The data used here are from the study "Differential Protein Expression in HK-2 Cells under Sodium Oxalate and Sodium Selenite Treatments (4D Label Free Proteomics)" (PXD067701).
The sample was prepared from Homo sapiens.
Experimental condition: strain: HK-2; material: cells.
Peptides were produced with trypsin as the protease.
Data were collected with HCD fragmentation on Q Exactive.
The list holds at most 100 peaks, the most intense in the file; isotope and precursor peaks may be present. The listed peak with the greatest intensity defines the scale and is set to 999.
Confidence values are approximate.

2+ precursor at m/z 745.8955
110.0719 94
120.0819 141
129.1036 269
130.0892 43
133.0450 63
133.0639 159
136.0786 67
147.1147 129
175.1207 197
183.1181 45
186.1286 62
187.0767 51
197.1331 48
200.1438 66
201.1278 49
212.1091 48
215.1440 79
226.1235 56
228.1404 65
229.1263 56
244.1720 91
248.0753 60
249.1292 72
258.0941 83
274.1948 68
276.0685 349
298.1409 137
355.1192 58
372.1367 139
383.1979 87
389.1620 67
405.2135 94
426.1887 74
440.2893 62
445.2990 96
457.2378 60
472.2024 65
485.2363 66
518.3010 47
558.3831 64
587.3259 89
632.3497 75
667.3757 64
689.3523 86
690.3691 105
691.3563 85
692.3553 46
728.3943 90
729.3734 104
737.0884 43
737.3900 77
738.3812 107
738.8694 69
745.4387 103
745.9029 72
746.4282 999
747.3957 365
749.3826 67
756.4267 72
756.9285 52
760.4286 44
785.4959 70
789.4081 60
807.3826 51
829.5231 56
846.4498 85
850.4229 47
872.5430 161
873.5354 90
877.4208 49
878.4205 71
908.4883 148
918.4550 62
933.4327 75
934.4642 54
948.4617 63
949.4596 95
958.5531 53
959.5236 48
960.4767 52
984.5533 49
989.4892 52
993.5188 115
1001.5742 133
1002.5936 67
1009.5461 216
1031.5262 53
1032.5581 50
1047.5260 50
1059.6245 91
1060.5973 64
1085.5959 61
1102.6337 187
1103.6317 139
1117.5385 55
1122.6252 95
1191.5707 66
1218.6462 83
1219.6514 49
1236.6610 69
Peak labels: y1 at 175.12, y2 at 274.19, y3 at 445.30, y4 at 558.38, y6 at 785.50, y7 at 872.54, y8 at 1001.57, y9 at 1102.63, b2 at 276.07, y8-NH3 at 984.55, y9-NH3 at 1085.60, a2 at 248.08, prec-NH3²⁺ at 737.39, imm. C(cam) at 133.05, y9 isotope at 1103.63
Candidate: DC[+57.0215]LTESNLIK[+43.0058]VR
Conf.: 0.90
Lower-ranked matches: none in contention
Modified residues: carbamidomethylation on C2 and carbamylation on K10 | Molecular formula: C61H107N19O22S | Error: +13.8 ppm | Share of listed intensity explained: 19% | Source protein: Protein-glutamine gamma-glutamyltransferase 2 (TGM2, P21980) | Organism: Homo sapiens | Neutral mass: 1489.776 Da